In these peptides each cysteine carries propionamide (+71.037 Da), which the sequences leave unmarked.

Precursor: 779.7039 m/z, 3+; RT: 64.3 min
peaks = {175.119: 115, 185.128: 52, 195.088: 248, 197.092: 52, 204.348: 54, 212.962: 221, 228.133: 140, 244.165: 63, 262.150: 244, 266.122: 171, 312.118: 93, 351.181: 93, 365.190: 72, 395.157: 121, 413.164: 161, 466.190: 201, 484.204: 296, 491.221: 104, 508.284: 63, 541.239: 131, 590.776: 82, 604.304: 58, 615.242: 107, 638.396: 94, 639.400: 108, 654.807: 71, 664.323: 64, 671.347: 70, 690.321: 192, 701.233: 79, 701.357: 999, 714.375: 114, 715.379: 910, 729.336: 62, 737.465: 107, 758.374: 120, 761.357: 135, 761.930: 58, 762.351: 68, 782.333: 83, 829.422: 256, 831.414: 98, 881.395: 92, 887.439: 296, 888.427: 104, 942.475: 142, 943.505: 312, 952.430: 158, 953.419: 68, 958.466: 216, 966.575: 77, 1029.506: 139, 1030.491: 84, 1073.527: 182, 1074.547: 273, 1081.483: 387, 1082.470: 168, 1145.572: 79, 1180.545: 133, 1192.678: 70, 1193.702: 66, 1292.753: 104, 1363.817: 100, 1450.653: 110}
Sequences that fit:
* ALEDHESVAEVQAAWPIGGDSR (very likely)
Modifications: none
Elemental formula: C100H153N29O36
Bonds covered: 14 of 21
Protein: Growth factor receptor-bound protein 7 (GRB7, Q1RMW5)
Position in protein: 157-178
Species: Bos taurus
Observed mass: 2336.090 Da
Residues the ladder does not order: A1-L2, E3-S7, G18-D20
Fragment assignments: 701.357 y7; 1081.483 b10; 887.439 y8; 262.150 y2; 958.466 y9; 690.321 b13²⁺; 952.430 b9; 228.133 int(IGG); 1029.506 y10; 1180.545 b11; 541.239 b10²⁺; 175.119 y1; 491.221 y5; 351.181 y7²⁺; 881.395 b8; 782.333 b7; 590.776 b11²⁺; 654.807 b12²⁺; 604.304 y6; 185.128 b2

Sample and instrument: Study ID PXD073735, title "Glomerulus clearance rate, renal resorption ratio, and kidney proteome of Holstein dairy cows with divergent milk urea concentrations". Sample origin: Bos taurus. The sample: strain: German Holstein; material: kidney cortex and medulla; medium: total mixed ration, 15% crude protein. The digestion used trypsin. Mass spectrometer used: Q Exactive HF.